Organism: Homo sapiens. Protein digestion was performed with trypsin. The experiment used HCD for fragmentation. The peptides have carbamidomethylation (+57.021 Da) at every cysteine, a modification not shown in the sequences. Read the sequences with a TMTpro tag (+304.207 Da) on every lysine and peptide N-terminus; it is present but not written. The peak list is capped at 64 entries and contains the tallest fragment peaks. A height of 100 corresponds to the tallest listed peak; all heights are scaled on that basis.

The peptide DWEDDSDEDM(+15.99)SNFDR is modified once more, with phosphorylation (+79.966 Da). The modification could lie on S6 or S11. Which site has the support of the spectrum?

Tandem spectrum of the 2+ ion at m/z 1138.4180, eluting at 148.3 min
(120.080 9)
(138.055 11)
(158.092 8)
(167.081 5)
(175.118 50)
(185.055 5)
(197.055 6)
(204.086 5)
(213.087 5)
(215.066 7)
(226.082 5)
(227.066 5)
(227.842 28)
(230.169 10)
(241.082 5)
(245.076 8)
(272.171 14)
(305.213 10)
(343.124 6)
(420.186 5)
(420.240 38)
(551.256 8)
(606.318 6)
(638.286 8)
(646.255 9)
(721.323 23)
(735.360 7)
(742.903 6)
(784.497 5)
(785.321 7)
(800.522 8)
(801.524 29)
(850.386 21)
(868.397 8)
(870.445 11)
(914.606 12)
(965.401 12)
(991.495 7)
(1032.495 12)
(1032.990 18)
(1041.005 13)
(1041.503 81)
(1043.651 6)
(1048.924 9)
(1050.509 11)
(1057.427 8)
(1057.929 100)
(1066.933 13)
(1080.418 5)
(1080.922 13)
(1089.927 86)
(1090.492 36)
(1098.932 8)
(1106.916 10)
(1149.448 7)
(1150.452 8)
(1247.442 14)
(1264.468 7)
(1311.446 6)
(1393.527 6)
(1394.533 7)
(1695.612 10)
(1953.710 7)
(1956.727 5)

The evidence from y5 at 638.286, y6 at 785.321 and b7 at 1247.442 fits S6 and not S11. The site of modification is S6; the peptide is DWEDDS(+79.97)DEDM(+15.99)SNFDR.

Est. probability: 99%
Annotated peaks: 120.080 = imm. F, 158.092 = y1-NH3, 175.118 = y1, 305.213 = tag ion, 420.186 = y3-NH3, 420.240 = b1, 551.256 = y4, 606.318 = b2, 638.286 = y5, 721.323 = y6-CH4SO, 735.360 = b3, 785.321 = y6, 850.386 = b4, 1080.418 = y9-CH4SO, 1247.442 = b7, 1393.527 = b9-H3PO4, 1394.533 = b9-H3PO4 13C